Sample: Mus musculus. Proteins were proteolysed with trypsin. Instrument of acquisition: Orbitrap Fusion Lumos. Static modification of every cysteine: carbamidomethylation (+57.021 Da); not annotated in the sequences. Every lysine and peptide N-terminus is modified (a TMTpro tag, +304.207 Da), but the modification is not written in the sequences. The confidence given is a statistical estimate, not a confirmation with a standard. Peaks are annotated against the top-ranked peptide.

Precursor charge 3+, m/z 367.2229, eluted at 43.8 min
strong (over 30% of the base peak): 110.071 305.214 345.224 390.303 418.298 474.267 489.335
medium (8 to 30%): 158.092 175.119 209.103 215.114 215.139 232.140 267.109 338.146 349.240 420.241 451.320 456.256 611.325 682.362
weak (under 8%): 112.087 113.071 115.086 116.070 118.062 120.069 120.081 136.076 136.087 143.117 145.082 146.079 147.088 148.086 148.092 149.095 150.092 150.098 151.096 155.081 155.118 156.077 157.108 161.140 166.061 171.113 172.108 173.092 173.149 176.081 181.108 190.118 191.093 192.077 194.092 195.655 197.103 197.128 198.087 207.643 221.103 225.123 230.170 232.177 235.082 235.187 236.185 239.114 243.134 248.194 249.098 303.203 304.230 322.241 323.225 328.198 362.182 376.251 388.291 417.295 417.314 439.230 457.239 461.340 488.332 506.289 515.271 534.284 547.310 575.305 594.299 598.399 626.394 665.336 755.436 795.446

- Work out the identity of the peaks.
  110.07 → imm H
112.09 → imm R-NH3
143.12 → internal LG-CO
157.11 → y1-H2O
158.09 → y1-NH3
171.11 → internal LG
175.12 → y1
181.11 → internal AH-CO
209.10 → internal AH
215.11 → y2-NH3
215.14 → internal EL-CO
225.12 → internal EL-H2O
232.14 → y2
239.11 → internal HE-CO
243.13 → internal EL
249.10 → internal HE-H2O
267.11 → internal HE
305.21 → tag ion
328.20 → y3-NH3
338.15 → internal AHE
345.22 → y3
390.30 → a1
418.30 → b1
456.26 → y4-H2O
457.24 → y4-NH3
461.34 → a2
474.27 → y4
489.34 → b2
594.30 → y5-NH3
598.40 → a3
611.33 → y5
626.39 → b3
665.34 → y6-NH3
682.36 → y6
755.44 → b4

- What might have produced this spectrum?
  * IAHELGR	almost certain, 99%

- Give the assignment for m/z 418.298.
  What appears at m/z 418.298 is b1, namely the first residue (I), charge 1+.